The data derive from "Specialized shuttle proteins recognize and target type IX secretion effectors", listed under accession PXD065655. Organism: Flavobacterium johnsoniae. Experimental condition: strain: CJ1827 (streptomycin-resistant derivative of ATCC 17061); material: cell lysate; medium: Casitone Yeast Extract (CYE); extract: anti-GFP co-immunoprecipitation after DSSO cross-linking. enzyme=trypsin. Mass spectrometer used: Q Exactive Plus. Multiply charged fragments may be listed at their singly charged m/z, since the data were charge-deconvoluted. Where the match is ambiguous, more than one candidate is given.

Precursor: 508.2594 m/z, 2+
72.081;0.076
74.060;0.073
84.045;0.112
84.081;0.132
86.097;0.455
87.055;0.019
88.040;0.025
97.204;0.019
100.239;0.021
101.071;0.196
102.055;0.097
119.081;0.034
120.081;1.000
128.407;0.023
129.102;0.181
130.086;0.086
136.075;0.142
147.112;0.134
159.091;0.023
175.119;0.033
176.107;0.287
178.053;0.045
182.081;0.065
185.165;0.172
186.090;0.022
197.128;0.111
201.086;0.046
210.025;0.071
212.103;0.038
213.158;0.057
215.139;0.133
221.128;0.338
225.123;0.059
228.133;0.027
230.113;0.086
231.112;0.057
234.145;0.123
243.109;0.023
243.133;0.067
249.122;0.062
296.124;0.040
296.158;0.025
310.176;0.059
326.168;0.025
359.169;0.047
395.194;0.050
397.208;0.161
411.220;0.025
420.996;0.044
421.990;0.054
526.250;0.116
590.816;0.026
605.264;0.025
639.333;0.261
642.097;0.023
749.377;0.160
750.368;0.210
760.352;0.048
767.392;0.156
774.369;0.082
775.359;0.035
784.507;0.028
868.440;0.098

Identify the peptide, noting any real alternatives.
FTQLEYSK [0.99]

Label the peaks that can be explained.
- 74.060: imm(T)
- 84.045: imm(E-H2O)
- 84.081: imm(K-NH3)
- 86.097: imm(L/I)
- 101.071: imm(Q)
- 102.055: imm(E)
- 120.081: imm(F)
- 129.102: y1-H2O+
- 130.086: y1-NH3+
- 136.075: imm(Y)
- 147.112: y1+
- 212.103: internal-TQ-H2O
- 215.139: internal-LE-CO
- 221.128: a2+
- 225.123: internal-LE-H2O
- 230.113: internal-TQ
- 231.112: b2-H2O+
- 234.145: y2+
- 243.133: internal-LE
- 249.122: b2+
- 359.169: b3-H2O+
- 397.208: y3+
- 526.250: y4+
- 639.333: y5+
- 749.377: y6-H2O+
- 750.368: y6-NH3+
- 767.392: y6+
- 868.440: y7+

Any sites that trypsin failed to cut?
Missed sites: 0.

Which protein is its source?
TonB-dependent receptor (BKM63_04855, A0A1J7BY14), residues 585 to 592 (other genes whose proteins hold it: 1).